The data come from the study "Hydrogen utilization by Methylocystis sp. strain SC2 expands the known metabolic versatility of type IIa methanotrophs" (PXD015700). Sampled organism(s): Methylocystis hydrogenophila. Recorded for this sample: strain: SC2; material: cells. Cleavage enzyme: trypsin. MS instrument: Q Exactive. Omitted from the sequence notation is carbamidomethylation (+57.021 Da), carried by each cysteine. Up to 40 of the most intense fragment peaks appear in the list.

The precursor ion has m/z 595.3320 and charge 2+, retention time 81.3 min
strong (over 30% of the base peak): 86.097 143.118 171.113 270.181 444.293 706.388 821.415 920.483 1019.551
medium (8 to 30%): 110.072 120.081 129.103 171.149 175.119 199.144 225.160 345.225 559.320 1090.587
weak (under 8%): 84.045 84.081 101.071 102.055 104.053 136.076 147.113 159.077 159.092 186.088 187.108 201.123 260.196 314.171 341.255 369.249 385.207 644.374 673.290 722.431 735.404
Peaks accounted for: 175.12 (y(1)), 345.23 (y(3)), 444.29 (y(4)), 559.32 (y(5)), 706.39 (y(6)), 821.42 (y(7)), 920.48 (y(8)), 1019.55 (y(9)), 1090.59 (y(10)), 171.11 (b(2)), 270.18 (b(3)), 369.25 (b(4)), 143.12 (a(2)), 341.26 (a(4)), 171.15 (VV-CO internal), 199.14 (VV internal), 314.17 (VVD internal), 385.21 (AVVD internal), 86.10 (imm(L/I)), 120.08 (imm(F))
Interpretation: VAVVDFDVGLR [almost certain, 99%]
PTMs: none; Observed mass: 1188.649 Da; Order taken from the database: G9-L10